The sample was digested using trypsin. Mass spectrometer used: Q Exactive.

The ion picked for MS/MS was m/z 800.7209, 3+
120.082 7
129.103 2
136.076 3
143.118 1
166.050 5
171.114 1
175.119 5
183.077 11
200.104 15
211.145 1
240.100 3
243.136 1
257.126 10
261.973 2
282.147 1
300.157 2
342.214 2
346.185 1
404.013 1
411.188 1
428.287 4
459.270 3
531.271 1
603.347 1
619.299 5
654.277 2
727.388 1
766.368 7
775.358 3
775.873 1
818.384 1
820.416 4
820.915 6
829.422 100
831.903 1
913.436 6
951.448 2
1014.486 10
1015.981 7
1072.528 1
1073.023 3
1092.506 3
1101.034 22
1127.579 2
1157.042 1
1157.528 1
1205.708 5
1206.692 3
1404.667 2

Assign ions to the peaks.
y1	175.119
y3	346.185
y4	459.270
y5	619.299
y6	766.368
y7	913.436
y8	1014.486
y9	1127.579
y11	1404.667
y13++	829.422
y15++	951.448
y16++	1015.981
y17++	1072.528
y18++	1101.034
b2	200.104
b3	257.126
y13-H2O++	820.416
y13-NH3++	820.915
b2-NH3	183.077
b3-NH3	240.100
b10-H2O	1092.506
internal-GL-CO	143.118
internal-GL	171.114
internal-LE	243.136
internal-GLE-H2O	282.147
internal-GLE	300.157
internal-PRNY	531.271
Imm-F	120.082
Imm-Y	136.076
y17++ 13C	1073.023

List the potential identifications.
AQGLEEDPRNYLTFFC[Carbamidomethyl]LGNR [very high, 99%]

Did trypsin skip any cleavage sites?
Uncut after R9; total 1.

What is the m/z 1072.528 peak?
Identity of m/z 1072.528: y17++ - the last 17 residues (LEEDPRNYLTFFCLGNR), charge 2+.